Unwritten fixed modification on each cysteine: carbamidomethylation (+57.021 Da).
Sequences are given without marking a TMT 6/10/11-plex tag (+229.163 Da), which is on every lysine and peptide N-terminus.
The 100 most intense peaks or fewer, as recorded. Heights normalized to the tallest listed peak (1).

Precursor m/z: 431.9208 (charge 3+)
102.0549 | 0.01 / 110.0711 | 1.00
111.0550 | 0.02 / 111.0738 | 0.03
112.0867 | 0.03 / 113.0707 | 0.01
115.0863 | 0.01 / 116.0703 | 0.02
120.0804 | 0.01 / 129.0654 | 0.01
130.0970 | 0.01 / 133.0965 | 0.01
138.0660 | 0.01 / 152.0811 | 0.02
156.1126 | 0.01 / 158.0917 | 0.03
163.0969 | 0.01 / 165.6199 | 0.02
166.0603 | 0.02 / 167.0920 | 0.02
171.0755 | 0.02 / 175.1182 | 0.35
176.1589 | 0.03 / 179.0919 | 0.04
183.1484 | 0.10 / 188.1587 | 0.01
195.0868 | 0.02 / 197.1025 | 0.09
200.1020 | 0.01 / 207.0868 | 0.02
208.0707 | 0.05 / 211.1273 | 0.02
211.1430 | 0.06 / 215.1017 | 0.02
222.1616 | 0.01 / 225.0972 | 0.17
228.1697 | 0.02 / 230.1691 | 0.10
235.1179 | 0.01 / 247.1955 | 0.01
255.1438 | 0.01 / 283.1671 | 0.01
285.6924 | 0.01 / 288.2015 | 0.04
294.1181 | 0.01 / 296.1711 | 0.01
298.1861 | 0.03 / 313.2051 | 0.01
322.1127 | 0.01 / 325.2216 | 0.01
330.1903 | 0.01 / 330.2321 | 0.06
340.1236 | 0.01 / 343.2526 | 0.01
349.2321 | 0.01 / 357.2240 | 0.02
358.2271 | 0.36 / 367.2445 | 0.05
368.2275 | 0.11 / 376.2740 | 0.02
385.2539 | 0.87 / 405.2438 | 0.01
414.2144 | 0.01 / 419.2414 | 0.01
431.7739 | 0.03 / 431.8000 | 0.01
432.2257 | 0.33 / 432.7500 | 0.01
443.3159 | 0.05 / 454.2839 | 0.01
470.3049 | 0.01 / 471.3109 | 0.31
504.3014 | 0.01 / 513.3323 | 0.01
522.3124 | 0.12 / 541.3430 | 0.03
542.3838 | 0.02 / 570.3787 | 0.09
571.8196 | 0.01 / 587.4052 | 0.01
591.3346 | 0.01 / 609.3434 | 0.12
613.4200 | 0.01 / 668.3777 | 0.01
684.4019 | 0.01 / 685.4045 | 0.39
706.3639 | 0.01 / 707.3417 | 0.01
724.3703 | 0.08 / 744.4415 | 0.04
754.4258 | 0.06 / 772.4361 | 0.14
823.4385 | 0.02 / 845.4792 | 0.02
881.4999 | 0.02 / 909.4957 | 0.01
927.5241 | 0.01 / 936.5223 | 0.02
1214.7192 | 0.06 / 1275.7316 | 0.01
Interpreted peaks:
| m/z | ion |
|---|---|
| 110.0711 | Imm-H |
| 385.2539 | y3 |
| 685.4045 | b4 |
| 358.2271 | b1 |
| 175.1182 | y1 |
| 471.3109 | b2 |
| 225.0972 | internal SH |
| 772.4361 | b5 |
| 522.3124 | y4 |
| 609.3434 | y5 |
| 368.2275 | y3-NH3 |
| 230.1691 | cleaved tag |
| 183.1484 | internal PI-CO |
| 570.3787 | b3 |
| 197.1025 | internal SH-CO |
| 724.3703 | y6 |
| 754.4258 | b5-H2O |
| 211.1430 | internal PI |
| 330.2321 | a1 |
| 443.3159 | a2 |
| 367.2445 | y3-H2O |
| 288.2015 | y2 |
| 744.4415 | a5 |
| 158.0917 | y1-NH3 |
| 111.0738 | Imm-H iso1 |
| 112.0867 | Imm-R-NH3 |
| 881.4999 | a6 |
| 207.0868 | internal SH-H2O |
| 823.4385 | y7 |
| 215.1017 | internal VD |
| 936.5223 | y8 |
| 542.3838 | a3 |
| 340.1236 | internal DSH |
| 909.4957 | b6 |
| 591.3346 | y5-H2O |
| 504.3014 | y4-H2O |
| 235.1179 | internal HP |
| 706.3639 | y6-H2O |
| 322.1127 | internal DSH-H2O |
| 296.1711 | y5-H2O++ |
| 668.3777 | b4-NH3 |
| 707.3417 | y6-NH3 |
| 454.2839 | b2-NH3 |
Match: QLVDSHPIR (almost certain, 99%)
Formula: C54[13C]4H97N16[15N]O16; Theoretical neutral mass: 1292.7404 Da; Mass error: +0.2 ppm; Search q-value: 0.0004; From protein: Uncharacterized protein (NEMVEDRAFT_v1g159278, A7RIU6); Protein positions: 155-163; Species: Nematostella vectensis; Measured neutral mass: 1292.741 Da; Order not shown by the fragments: none

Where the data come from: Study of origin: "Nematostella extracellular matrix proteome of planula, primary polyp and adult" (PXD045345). Organism(s): Nematostella vectensis. The sample: material: decellularized mesoglea (extracellular matrix). Digestion protease: trypsin. Instrument used: Q Exactive.